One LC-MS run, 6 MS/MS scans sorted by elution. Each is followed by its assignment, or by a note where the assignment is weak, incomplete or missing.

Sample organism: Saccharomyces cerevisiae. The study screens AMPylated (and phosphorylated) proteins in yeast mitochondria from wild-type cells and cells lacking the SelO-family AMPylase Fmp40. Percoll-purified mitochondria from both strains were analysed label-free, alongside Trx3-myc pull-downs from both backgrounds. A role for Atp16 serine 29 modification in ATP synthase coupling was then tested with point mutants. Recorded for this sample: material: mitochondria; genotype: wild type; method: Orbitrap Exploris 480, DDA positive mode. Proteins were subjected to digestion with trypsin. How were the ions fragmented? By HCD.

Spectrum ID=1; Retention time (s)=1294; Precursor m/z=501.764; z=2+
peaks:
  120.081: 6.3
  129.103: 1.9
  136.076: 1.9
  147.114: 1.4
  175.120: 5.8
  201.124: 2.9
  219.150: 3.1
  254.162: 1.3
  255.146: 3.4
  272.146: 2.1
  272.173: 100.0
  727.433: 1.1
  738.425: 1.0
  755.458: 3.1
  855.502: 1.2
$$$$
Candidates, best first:
#1 AN[Deamidated]DEIQAIK (25%)
#2 another sequence or form (75%)
Annotated peaks: y1-H2O at 129.103, y1 at 147.114

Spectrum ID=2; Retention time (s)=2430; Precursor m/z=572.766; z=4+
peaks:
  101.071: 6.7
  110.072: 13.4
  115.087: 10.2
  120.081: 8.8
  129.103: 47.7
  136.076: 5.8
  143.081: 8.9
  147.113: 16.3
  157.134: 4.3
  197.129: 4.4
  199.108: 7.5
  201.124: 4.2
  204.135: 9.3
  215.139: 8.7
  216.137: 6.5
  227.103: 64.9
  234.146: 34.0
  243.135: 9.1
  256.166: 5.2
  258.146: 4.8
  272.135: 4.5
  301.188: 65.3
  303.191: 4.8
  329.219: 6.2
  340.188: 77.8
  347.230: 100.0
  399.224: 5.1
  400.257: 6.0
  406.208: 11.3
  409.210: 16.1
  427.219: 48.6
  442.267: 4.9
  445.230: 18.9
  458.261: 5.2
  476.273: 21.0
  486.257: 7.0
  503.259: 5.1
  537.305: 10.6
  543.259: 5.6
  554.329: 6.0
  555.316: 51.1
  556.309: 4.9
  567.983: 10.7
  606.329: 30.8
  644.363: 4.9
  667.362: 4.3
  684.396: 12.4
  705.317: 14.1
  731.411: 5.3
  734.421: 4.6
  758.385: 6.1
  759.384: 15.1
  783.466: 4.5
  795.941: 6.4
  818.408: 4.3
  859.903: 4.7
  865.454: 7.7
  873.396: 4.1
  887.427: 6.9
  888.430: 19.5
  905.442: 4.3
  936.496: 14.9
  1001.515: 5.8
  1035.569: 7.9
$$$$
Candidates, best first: no reliable match

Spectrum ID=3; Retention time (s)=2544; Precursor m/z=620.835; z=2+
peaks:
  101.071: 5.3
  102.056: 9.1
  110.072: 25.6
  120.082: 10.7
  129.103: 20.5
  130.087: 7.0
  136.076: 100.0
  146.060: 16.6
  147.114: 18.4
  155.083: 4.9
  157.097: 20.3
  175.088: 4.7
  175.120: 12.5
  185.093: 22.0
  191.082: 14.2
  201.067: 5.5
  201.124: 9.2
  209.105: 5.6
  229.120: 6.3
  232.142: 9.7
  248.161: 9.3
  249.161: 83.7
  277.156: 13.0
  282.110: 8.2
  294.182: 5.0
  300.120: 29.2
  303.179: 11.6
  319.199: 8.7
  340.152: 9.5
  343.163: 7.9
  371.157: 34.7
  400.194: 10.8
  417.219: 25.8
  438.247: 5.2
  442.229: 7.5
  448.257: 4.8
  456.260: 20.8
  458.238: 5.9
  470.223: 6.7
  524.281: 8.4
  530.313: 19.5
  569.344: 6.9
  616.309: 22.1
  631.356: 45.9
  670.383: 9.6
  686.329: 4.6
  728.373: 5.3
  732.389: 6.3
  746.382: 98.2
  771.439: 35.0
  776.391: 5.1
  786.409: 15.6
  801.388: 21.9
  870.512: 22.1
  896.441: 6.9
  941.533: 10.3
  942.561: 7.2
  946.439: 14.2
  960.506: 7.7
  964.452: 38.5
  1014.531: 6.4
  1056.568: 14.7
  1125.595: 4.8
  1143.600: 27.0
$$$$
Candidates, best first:
#1 PSDAVTTLHATK (50%)
#2 PSDAVTTIHATK (50%)
I/L variants: identical fragment masses.
Annotated peaks (first sequence): Imm-H at 110.072, y1-H2O at 129.103, y1-NH3 at 130.087, y1 at 147.114, a2 at 157.097, b2 at 185.093, y2 at 248.161, b3-H2O at 282.110, b3 at 300.120, y3 at 319.199, a4 at 343.163, b4 at 371.157, y4-H2O at 438.247, a5 at 442.229, y4 at 456.260, b5 at 470.223, y5 at 569.344, y6 at 670.383, y7 at 771.439, y8 at 870.512, y10 at 1056.568, y11-H2O at 1125.595, y11 at 1143.600

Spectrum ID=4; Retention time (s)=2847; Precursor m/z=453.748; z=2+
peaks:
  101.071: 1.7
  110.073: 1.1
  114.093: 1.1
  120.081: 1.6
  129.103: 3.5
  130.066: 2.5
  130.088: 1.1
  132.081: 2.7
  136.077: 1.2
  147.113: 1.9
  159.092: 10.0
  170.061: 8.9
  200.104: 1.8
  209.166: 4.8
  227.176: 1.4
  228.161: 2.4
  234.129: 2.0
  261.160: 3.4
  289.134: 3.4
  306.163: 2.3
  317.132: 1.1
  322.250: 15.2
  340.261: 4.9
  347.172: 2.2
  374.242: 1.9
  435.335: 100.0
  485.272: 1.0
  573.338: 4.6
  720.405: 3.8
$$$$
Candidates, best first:
#1 WFAQINK (95%)
Bond coverage: 5 of 6
Annotated peaks: Imm-Q at 101.071, Imm-F at 120.081, y1-H2O at 129.103, y1-NH3 at 130.088, y1 at 147.113, Imm-W at 159.092, y2 at 261.160, a2 at 306.163, y3 at 374.242, y4-NH3 at 485.272, y5 at 573.338, y6 at 720.405

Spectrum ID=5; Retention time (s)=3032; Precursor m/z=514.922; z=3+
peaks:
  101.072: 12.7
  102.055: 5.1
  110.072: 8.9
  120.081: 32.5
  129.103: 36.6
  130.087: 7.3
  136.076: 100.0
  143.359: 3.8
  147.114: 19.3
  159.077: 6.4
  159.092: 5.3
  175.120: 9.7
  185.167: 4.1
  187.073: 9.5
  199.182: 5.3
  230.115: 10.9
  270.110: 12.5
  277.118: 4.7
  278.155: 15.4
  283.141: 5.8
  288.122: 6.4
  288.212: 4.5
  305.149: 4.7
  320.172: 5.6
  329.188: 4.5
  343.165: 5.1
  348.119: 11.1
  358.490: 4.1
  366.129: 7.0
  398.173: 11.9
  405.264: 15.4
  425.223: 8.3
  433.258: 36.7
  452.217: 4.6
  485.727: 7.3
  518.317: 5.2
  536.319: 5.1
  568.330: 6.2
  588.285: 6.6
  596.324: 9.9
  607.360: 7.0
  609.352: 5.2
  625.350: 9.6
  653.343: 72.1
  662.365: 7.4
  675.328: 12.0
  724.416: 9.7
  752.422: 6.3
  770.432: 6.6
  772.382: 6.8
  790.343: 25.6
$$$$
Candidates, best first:
#1 RYIYGVDSYFMK picked at isotope +1 (99%)
Bond coverage: 10 of 11
Annotated peaks: Imm-F at 120.081, y1-H2O at 129.103, y1-NH3 at 130.087, Imm-Y at 136.076, y1 at 147.114, y2 at 278.155, b2 at 320.172, internal-DSY-H2O at 348.119, internal-DSY at 366.129, internal-SYF at 398.173, a3 at 405.264, y3 at 425.223, b3 at 433.258, a4 at 568.330, y4 at 588.285, b4 at 596.324, a5 at 625.350, b5 at 653.343, y5 at 675.328, a6 at 724.416, b6 at 752.422, y6 at 790.343

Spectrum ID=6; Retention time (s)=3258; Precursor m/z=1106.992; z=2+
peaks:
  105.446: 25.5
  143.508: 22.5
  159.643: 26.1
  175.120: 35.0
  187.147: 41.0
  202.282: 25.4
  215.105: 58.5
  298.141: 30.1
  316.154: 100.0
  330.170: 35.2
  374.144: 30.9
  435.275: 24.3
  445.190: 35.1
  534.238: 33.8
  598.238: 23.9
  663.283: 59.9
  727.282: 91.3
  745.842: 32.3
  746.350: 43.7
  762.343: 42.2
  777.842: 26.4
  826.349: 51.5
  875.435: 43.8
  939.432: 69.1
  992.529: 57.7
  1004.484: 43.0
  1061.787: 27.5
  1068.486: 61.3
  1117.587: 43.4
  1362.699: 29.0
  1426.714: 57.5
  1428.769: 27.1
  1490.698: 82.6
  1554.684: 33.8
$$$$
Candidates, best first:
#1 VDTIDDPEM[Oxidation]LELVEM[Dioxidation]EMR (50%)
#2 VDTIDDPEM[Oxidation]LELVEMEM[Dioxidation]R (40%)
Same sequence; the site is what is uncertain.
Annotated peaks (first sequence): y1 at 175.120, b2 at 215.105, b3-H2O at 298.141, b3 at 316.154, internal-DTI at 330.170, internal-PEM[Oxidation] at 374.144, y4 at 598.238, y5 at 727.282, y12²⁺ at 777.842, y6 at 826.349, y7 at 939.432, y8 at 1068.486, y12-CH4SO at 1490.698, y12 at 1554.684